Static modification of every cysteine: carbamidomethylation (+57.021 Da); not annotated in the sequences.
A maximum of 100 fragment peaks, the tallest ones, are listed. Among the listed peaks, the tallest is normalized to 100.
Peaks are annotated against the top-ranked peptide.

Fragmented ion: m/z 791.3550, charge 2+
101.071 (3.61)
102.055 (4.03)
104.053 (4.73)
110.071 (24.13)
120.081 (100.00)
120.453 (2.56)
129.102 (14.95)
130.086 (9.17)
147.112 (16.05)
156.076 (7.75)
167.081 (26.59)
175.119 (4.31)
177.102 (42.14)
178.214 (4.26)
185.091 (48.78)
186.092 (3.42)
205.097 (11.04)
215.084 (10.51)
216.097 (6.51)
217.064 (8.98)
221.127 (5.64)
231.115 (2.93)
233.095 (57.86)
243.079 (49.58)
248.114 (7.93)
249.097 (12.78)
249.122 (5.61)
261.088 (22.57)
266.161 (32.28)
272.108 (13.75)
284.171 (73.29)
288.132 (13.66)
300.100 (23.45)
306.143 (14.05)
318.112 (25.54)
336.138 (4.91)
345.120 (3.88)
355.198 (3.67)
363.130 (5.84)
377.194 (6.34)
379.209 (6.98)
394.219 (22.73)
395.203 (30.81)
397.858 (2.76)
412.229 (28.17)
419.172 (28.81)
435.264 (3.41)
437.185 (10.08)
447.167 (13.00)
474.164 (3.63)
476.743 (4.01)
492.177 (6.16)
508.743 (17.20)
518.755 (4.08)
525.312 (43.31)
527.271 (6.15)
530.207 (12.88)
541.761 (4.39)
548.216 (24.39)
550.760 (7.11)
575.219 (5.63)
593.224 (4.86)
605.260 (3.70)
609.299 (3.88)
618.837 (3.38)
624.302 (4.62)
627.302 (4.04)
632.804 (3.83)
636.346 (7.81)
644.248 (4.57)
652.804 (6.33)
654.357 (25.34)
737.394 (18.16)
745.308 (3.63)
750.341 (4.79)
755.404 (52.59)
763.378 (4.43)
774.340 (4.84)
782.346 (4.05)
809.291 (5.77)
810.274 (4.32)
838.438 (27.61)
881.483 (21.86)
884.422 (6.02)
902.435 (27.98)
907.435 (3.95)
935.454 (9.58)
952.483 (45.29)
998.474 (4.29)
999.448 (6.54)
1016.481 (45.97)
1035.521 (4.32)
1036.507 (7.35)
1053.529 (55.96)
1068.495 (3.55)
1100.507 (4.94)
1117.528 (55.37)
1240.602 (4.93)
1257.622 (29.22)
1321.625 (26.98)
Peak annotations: 147.112 = y_1, 284.171 = y_2, 412.229 = y_3, 525.312 = y_4, 654.357 = y_5, 755.404 = y_6, 902.435 = y_7, 1016.481 = y_8, 508.743 = y_8^2+, 1117.528 = y_9, 632.804 = y_10^2+, 1321.625 = y_11, 261.088 = b_2, 318.112 = b_3, 129.102 = y_1-H2O, 130.086 = y_1-NH3, 266.161 = y_2-H2O, 394.219 = y_3-H2O, 395.203 = y_3-NH3, 636.346 = y_5-H2O, 737.394 = y_6-H2O, 838.438 = y_7-CH4SO, 884.422 = y_7-H2O, 952.483 = y_8-CH4SO, 998.474 = y_8-H2O, 999.448 = y_8-NH3, 476.743 = y_8-CH4SO^2+, 1053.529 = y_9-CH4SO, 1100.507 = y_9-NH3, 550.760 = y_9-NH3^2+, 1257.622 = y_11-CH4SO, 652.804 = y_11-NH3^2+, 243.079 = b_2-H2O, 300.100 = b_3-H2O, 447.167 = b_4-H2O, 548.216 = b_5-H2O, 809.291 = b_7-H2O, 810.274 = b_7-NH3, 102.055 = a_1, 233.095 = a_2, 782.346 = precursor-H2O^2+, 177.102 = internal GF-CO, 205.097 = internal GF, 216.097 = internal TN, 221.127 = internal FT-CO, 249.122 = internal FT, 288.132 = internal GFT-H2O, 306.143 = internal GFT, 336.138 = internal MGF, 345.120 = internal TNM[+15.9949]-H2O, 363.130 = internal TNM[+15.9949], 379.209 = internal IQH, 437.185 = internal MGFT, 492.177 = internal NM[+15.9949]TE, 101.071 = Q immonium, 104.053 = M immonium, 110.071 = H immonium, 120.081 = F immonium
Interpretation: EMGFTNM[+15.9949]TEIQHK
Chance of being right: 99%
Calculated monoisotopic mass: 1580.6963 Da; Precursor error: -0.5 ppm; Share of listed intensity explained: 79%; Bonds covered: 11 of 12; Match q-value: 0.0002; Measured neutral mass: 1580.695 Da; Residues the ladder does not order: E1-M2

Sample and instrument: The study provides deep-scale proteomes of cell lines used in SARS-CoV-2 research (Calu-3, Caco-2, ACE2-transfected A549 and Vero E6) and follows proteome changes in Vero E6 cells on viral infection. It also builds spectral libraries for DIA and PRM assays of SARS-CoV-2 proteins. The proteins underwent trypsin digestion. Note that the instrument was Orbitrap Fusion Lumos.